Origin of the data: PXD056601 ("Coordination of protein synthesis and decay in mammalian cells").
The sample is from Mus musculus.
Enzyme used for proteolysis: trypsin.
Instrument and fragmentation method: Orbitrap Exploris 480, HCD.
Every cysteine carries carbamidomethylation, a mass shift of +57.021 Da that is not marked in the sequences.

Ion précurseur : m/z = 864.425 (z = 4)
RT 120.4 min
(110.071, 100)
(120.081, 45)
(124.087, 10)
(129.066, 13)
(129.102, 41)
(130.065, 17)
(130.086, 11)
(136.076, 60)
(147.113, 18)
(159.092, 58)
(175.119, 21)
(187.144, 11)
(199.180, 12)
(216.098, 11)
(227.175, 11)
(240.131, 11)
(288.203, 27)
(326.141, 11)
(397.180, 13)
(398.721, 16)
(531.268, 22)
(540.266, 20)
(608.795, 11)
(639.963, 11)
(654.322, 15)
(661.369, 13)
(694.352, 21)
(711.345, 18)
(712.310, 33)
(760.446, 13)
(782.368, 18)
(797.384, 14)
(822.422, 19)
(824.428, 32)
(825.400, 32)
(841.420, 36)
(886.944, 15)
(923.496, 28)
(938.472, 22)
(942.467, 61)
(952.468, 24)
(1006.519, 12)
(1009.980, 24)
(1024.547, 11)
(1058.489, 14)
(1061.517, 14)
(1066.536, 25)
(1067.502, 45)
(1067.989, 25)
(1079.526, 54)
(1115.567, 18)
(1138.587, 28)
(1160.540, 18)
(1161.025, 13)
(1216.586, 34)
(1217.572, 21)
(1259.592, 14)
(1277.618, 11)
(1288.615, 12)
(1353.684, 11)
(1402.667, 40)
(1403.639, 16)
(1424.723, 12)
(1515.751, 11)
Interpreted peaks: 175.119 [y1 +R]; 712.310 [y5]; 825.400 [y6 +I]; 938.472 [y7 +L]; 1066.536 [y8 +Q]; 1353.684 [y11 +SSL]; 1424.723 [y12 +A]; 326.141 [b3 +STH]; 397.180 [b4 +A]; 639.963 [b17(3+)]; 110.071 [immonium H]; 120.081 [immonium F]
Putative peptide: STHAVELACRDPSQVEHLASSLQLITECFR
Confidence in the match: 90%
PTMs: only the fixed ones; Monoisotopic mass: 3453.6769 Da; Share of listed intensity explained: 23%; Bonds covered: 10 of 29; Species: Mus musculus; Precursor neutral mass: 3453.671 Da
Further peaks fit a co-eluting peptide: YPIEHGIITNWDDMEKIWHHTFYNELR, 4+, precursor 865.16. Ions: 288.203 [y2]; 694.352 [y5]; 841.420 [y6]; 923.496 [b8]; 942.467 [y7]; 1024.547 [b9]; 1079.526 [y8]; 1138.587 [b10]; 1216.586 [y9]; 1402.667 [y10]; 1515.751 [y11]